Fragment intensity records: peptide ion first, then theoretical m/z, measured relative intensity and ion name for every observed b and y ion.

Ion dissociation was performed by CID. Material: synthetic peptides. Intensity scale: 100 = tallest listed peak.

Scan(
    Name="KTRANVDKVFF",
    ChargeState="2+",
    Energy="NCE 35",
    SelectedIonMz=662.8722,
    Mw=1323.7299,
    mz=np.array([580.3328, 506.7986, 785.4265, 286.1692, 540.3181, 1012.5898, 571.3311, 457.2643, 457.2881, 913.5214, 313.1547, 548.3009, 393.2169, 470.2504, 670.3995, 754.4134, 655.3450, 1196.6422, 386.2510, 1095.5946, 412.2231, 868.4564, 939.4935, 1159.6582, 230.1499, 328.1761]),
    i=np.array([100, 64, 18, 16, 11, 11, 9, 9, 9, 7, 7, 6, 3, 3, 3, 3, 3, 2, 2, 1, 1, 1, 1, 1, 1, 1]),
    assignment=["b10++", "b9++", "b7+", "b5++", "y4+", "b9+", "b5+", "b8++", "b4+", "b8+", "y2+", "y9++", "b7++", "y8++", "b6+", "y6+", "y5+", "y10+", "b3+", "y9+", "y3+", "y7+", "y8+", "b10+", "b2+", "y5++"]
)

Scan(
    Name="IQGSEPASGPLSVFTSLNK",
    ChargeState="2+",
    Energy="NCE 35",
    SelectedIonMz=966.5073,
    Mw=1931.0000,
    mz=np.array([1417.7686, 709.3879, 1162.6466, 1249.6787, 845.9360, 1105.6252, 895.4883, 1690.8646, 562.3195, 1370.6951, 683.3359, 515.2460, 808.4564, 1223.6266, 461.2718, 909.9653, 827.3893, 1546.8112, 770.3679, 1124.5582, 924.4421, 1037.5262, 1671.8589, 374.2398, 1320.7158, 1471.7427, 1785.9017, 386.2034, 817.4252, 1633.8431, 1558.7748, 1008.5724, 553.3162, 299.1714, 612.2988, 625.3430, 660.8615]),
    i=np.array([100, 39, 32, 24, 24, 14, 14, 11, 10, 10, 9, 8, 7, 7, 7, 6, 6, 6, 6, 5, 5, 4, 4, 4, 3, 3, 3, 3, 3, 2, 2, 2, 1, 1, 1, 1, 1]),
    assignment=["y14+", "y6+", "y11+", "y12+", "y17++", "y10+", "y8+", "y17+", "y5+", "b14+", "b7+", "b5+", "y7+", "b13+", "y4+", "y18++", "b9+", "y15+", "b8+", "b12+", "b10+", "b11+", "b17+", "y3+", "y13+", "b15+", "b18+", "b4+", "y16++", "y16+", "b16+", "y9+", "y10++", "b3+", "b6+", "y12++", "y13++"]
)

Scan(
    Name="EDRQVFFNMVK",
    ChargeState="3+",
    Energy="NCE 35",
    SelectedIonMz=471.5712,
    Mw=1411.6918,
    mz=np.array([638.3331, 785.4014, 393.2044, 491.2646, 388.1903, 314.6561, 319.6702, 628.3049, 442.7386, 584.2662, 584.8184, 147.1128, 529.2365, 246.1360, 246.1812, 377.2217, 633.8004, 245.0768, 775.3734, 401.1779, 201.0926, 884.4698, 642.3319, 265.1219, 506.7679, 518.7460, 189.1145]),
    i=np.array([100, 61, 56, 18, 16, 12, 11, 9, 8, 5, 5, 4, 3, 3, 3, 3, 2, 2, 2, 1, 1, 1, 1, 1, 1, 1, 1]),
    assignment=["y5+", "y6+", "y6++", "y4+", "b6++", "b5++", "y5++", "b5+", "y7++", "b9++", "y9++", "y1+", "b4+", "y4++", "y2+", "y3+", "b10++", "b2+", "b6+", "b3+", "b3++", "y7+", "y10++", "b4++", "y8++", "b8++", "y3++"]
)

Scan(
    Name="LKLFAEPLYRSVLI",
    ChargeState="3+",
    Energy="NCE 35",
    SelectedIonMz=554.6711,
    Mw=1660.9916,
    mz=np.array([765.9557, 709.4138, 480.7975, 702.4185, 245.1860, 750.4509, 616.3635, 456.7813, 587.3875, 400.2393, 545.3188, 538.3130, 351.7129, 659.8795, 960.5877, 375.7291, 431.2864, 912.5553, 863.5349, 573.3759, 502.3388, 242.1863, 432.2711, 580.8373, 654.3715, 344.2544, 799.4713, 774.9611, 355.2704, 287.1916, 294.1974, 1075.6187]),
    i=np.array([100, 32, 14, 8, 7, 6, 6, 3, 3, 2, 2, 2, 2, 1, 1, 1, 1, 1, 1, 1, 1, 1, 1, 1, 1, 1, 1, 1, 1, 1, 1, 1]),
    assignment=["b13++", "b12++", "y8++", "b6+", "y2+", "y6+", "b10++", "b8++", "y5+", "b7++", "y9++", "b9++", "b6++", "b11++", "y8+", "y6++", "y4+", "b8+", "y7+", "b5+", "b4+", "b2+", "y7++", "y10++", "y11++", "y3+", "b7+", "y13++", "b3+", "b5++", "y5++", "b9+"]
)

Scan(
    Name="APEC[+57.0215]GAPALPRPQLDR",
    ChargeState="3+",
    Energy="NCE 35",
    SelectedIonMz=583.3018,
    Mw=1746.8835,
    mz=np.array([725.8828, 790.4041, 645.8675, 787.3932, 617.3568, 441.2512, 515.1918, 838.9305, 175.1190, 298.1397, 533.3118, 560.7820, 497.7932, 628.3413, 458.1704, 729.8798, 867.4029, 673.3377, 754.3188, 290.1459, 169.0972, 531.2885, 586.2290, 683.2817, 609.3084, 403.2299, 266.1479, 784.4424, 881.4952, 392.7249, 964.4557, 1120.5568, 994.5792, 202.1186, 1065.6163, 581.8382, 1162.6691]),
    i=np.array([100, 86, 71, 17, 13, 10, 5, 5, 5, 4, 4, 4, 4, 4, 3, 2, 2, 2, 2, 2, 2, 1, 1, 1, 1, 1, 1, 1, 1, 1, 1, 1, 1, 1, 1, 1, 1]),
    assignment=["y13++", "y14++", "y12++", "b15++", "y11++", "y7++", "b5+", "y15++", "y1+", "b3+", "y9++", "b11++", "y8++", "y5+", "b4+", "b14++", "b9+", "b13++", "b8+", "y2+", "b2+", "y4+", "b6+", "b7+", "b12++", "y3+", "y4++", "y6+", "y7+", "y6++", "b10+", "b11+", "y8+", "y3++", "y9+", "y10++", "y10+"]
)

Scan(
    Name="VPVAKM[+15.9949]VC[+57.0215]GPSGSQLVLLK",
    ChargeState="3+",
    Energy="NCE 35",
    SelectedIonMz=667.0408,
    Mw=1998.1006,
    mz=np.array([901.9970, 852.4628, 950.5234, 521.3188, 549.8295, 857.5455, 1098.6517, 816.9442, 870.4628, 813.9207, 1041.6302, 629.8448, 958.4849, 373.2809, 944.5775, 927.0048, 451.2354, 741.4327, 800.5240, 764.3865, 571.7885, 643.8152, 472.3493, 585.4334, 600.2992, 713.4920, 479.7461, 260.1969, 642.3643, 367.2340, 197.1284, 495.3289, 296.1969, 371.2200, 1258.6824, 357.2496, 528.2725, 752.8967, 679.3790, 1142.5697, 1357.7509, 248.1681, 293.2203, 429.2764, 1527.7657, 1626.8342]),
    i=np.array([100, 51, 24, 23, 17, 15, 14, 12, 11, 11, 10, 9, 8, 8, 7, 7, 6, 6, 6, 6, 5, 5, 5, 5, 4, 4, 4, 3, 3, 3, 2, 2, 2, 2, 1, 1, 1, 1, 1, 1, 1, 1, 1, 1, 1, 1]),
    assignment=["y17++", "y16++", "y18++", "y10++", "y11++", "y8+", "y11+", "y15++", "b17++", "b16++", "y10+", "y12++", "b9+", "y3+", "y9+", "b18++", "b8++", "b7+", "y7+", "b15++", "b11++", "b13++", "y4+", "y5+", "b12++", "y6+", "b9++", "y2+", "b6+", "b4+", "b2+", "b5+", "b3+", "b7++", "y12+", "y6++", "b10++", "y14++", "y13++", "b11+", "y13+", "b5++", "y5++", "y8++", "b15+", "b16+"]
)

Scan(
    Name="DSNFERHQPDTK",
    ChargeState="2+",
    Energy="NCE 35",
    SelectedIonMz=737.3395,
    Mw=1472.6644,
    mz=np.array([1014.4388, 613.7629, 679.8260, 1226.5184, 460.2402, 248.1605, 664.2867, 886.3802, 881.4588, 507.7230, 725.3577, 749.3213, 1111.4916, 556.2494, 593.2202, 588.2988, 579.2885, 443.6937, 1010.5014, 464.1776, 363.1825, 363.1874, 1157.5698, 636.3100, 1327.5662, 441.2330, 317.1092, 1271.6127, 375.1643]),
    i=np.array([100, 76, 74, 56, 54, 32, 23, 20, 19, 17, 9, 9, 8, 8, 5, 4, 4, 2, 2, 2, 2, 2, 2, 2, 1, 1, 1, 1, 1]),
    assignment=["b8+", "b10++", "y11++", "b10+", "y4+", "y2+", "b11++", "b7+", "y7+", "b8++", "y6+", "b6+", "b9+", "b9++", "b5+", "y5+", "y9++", "b7++", "y8+", "b4+", "y6++", "y3+", "y9+", "y10++", "b11+", "y7++", "b3+", "y10+", "b6++"]
)

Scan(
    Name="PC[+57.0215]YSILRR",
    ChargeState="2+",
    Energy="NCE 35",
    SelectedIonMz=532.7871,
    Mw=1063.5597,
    mz=np.array([890.4553, 258.0907, 175.1190, 484.2607, 404.2454, 807.4835, 644.4202, 421.1540, 444.3041, 508.1860, 557.3882, 445.7313, 734.3542, 331.2201, 621.2701, 967.5142, 322.7137, 279.1977]),
    i=np.array([100, 56, 47, 44, 31, 20, 18, 16, 16, 12, 10, 8, 8, 8, 8, 4, 3, 2]),
    assignment=["b7+", "b2+", "y1+", "y7++", "y6++", "y6+", "y5+", "b3+", "y3+", "b4+", "y4+", "b7++", "b6+", "y2+", "b5+", "y7+", "y5++", "y4++"]
)

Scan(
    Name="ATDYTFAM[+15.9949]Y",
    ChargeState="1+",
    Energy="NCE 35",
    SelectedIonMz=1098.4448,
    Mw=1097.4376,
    mz=np.array([917.3710, 770.3356, 699.2985, 547.2221, 648.2698, 811.3331, 400.1537, 926.3600, 329.1166, 552.2300, 451.1823, 1027.4077]),
    i=np.array([100, 56, 35, 35, 34, 16, 11, 9, 6, 6, 2, 1]),
    assignment=["b8+", "b7+", "b6+", "y4+", "y5+", "y6+", "y3+", "y7+", "y2+", "b5+", "b4+", "y8+"]
)

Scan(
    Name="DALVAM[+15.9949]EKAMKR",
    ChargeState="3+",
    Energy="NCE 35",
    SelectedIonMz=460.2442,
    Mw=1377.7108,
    mz=np.array([540.2886, 596.8307, 490.7544, 300.1554, 187.0713, 399.2238, 175.1190, 434.2544, 617.2963, 455.2359, 538.7594, 381.7182, 303.2139, 632.3492, 473.2391, 602.8069, 746.3389, 470.2609, 633.3865, 505.2915, 317.1969, 253.1494, 945.4710, 762.4291, 152.1106, 1076.5115]),
    i=np.array([100, 93, 54, 18, 14, 9, 6, 5, 5, 5, 3, 3, 2, 2, 1, 1, 1, 1, 1, 1, 1, 1, 1, 1, 1, 1]),
    assignment=["y9++", "y10++", "y8++", "b3+", "b2+", "b4+", "y1+", "y3+", "b6+", "y7++", "b10++", "y6++", "y2+", "y11++", "b9++", "b11++", "b7+", "b5+", "y5+", "y4+", "y5++", "y4++", "b9+", "y6+", "y2++", "b10+"]
)